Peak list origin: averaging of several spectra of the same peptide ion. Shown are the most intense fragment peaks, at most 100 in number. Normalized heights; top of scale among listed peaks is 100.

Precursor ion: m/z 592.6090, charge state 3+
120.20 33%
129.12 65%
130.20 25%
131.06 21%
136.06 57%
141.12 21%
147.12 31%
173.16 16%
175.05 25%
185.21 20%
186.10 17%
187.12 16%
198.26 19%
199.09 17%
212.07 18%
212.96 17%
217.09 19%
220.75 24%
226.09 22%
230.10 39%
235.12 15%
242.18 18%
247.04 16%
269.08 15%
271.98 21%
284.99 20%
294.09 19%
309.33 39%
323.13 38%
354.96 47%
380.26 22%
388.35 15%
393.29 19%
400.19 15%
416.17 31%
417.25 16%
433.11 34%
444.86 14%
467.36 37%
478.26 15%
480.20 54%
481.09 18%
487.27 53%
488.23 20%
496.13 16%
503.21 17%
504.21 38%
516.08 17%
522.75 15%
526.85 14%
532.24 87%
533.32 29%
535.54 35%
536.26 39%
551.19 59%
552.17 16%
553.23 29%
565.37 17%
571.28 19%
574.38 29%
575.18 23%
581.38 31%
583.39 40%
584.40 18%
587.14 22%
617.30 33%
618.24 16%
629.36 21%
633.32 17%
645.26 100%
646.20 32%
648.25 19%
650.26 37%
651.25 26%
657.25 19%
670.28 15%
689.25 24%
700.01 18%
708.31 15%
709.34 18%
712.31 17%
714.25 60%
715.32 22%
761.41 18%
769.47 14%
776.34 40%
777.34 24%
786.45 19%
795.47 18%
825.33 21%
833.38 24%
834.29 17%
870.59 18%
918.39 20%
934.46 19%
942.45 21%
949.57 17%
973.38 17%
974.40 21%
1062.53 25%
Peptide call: REM[+15.9949]VIMGTQYAGEM[+15.9949]K
Confidence: confident, 98%
Next best: nothing close
Modifications: oxidation on M3 and oxidation on M14
Chemical formula: C73H122N20O25S3
Calculated mass: 1774.8052 Da
Matched intensity: 34%
Protein: Phosphoenolpyruvate carboxykinase (ATP) (Q9SLZ0)
Organism: Zea mays
Fragment assignments:
  645.26 b5
  532.24 b4
  129.12 a1 or y1-H2O
  714.25 y6
  551.19 y5
  136.06 imm. Y
  480.20 y4
  776.34 b6
  323.13 b5++
  433.11 b3
  646.20 b5 isotope
  147.12 y1
  533.32 b4 isotope
  1062.53 b9
  777.34 b6 isotope
  833.38 b7
  715.32 y6 isotope
  294.09 y2
  934.46 b8
  217.09 b3++
  481.09 y4 isotope
  552.17 y5 isotope
  269.08 b2-NH3

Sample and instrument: Sample: Zea mays. Ion dissociation was performed by HCD. MS2 resolution: low (0.5 m/z tolerance).